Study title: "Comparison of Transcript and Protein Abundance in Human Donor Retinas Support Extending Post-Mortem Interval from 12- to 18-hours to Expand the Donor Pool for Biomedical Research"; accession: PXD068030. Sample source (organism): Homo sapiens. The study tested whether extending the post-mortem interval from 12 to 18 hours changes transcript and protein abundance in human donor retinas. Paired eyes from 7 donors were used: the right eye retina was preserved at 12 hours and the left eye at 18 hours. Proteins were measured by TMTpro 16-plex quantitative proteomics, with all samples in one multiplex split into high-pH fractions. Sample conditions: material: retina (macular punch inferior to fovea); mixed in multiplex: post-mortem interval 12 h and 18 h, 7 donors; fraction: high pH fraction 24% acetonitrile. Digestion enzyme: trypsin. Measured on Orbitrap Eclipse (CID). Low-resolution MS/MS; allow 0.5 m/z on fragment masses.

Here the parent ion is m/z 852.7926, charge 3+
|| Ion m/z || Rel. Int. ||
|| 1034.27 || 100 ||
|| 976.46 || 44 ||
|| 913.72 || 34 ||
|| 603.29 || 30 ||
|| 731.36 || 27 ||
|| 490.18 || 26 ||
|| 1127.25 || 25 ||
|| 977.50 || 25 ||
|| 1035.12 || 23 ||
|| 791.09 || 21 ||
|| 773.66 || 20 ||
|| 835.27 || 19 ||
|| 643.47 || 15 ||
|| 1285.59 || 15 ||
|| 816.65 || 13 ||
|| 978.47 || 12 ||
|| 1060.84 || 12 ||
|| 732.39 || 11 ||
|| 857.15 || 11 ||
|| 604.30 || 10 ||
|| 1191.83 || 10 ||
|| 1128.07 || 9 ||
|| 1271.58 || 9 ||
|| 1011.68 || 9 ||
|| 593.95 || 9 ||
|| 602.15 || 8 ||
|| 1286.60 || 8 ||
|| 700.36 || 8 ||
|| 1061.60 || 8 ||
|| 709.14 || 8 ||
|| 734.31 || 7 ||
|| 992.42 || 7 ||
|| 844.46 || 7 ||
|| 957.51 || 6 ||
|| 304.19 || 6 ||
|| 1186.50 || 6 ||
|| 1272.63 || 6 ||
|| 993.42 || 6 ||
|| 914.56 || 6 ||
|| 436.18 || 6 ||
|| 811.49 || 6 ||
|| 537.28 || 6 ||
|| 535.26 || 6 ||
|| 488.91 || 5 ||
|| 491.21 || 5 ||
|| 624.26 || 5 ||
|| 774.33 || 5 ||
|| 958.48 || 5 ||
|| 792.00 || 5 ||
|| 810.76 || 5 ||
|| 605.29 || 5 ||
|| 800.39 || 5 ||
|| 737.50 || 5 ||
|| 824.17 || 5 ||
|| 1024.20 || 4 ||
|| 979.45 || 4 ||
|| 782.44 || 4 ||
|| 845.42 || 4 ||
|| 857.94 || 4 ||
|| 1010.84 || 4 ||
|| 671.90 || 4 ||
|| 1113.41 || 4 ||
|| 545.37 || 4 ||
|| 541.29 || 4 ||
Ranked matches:
#1 (tmtpro)-DGQELEPLVGEQLLQLWER	0.99
Modified residues: a TMTpro tag on the N-terminus; Formula: C108[13C]7H183N27[15N]2O36; Monoisotopic mass: 2555.3556 Da; Error: +0.1 ppm; Cleavages seen: 13 of 18; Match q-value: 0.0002; Protein: 3'-5' RNA helicase YTHDC2 (YTHDC2, Q9H6S0); Protein's organism: Homo sapiens; Precursor neutral mass: 2555.356 Da; Stretches of unproven order: D1-Q3, L5-E6, P7-L8, E11-Q12
Interpreted peaks:
- y2, 304.19
- y3, 490.18
- y3 M+1, 491.21
- b8^2, 593.95
- y4, 603.29
- y4 M+1, 604.30
- b3, 605.29
- b9^2, 643.47
- b10^2, 671.90
- y5, 731.36
- y5 M+1, 732.39
- b4, 734.31
- y13^2, 791.09
- b12^2, 800.39
- y6, 844.46
- y6 M+1, 845.42
- b13^2, 857.15
- b14^2, 913.72
- y7, 957.51
- b6 or y16^2, 976.46
- b16^2, 1034.27
- b17^2, 1127.25
- b8, 1186.50
- b18^2, 1191.83
- y10, 1271.58
- y10 M+1, 1272.63
- b9, 1285.59
- b9 M+1, 1286.60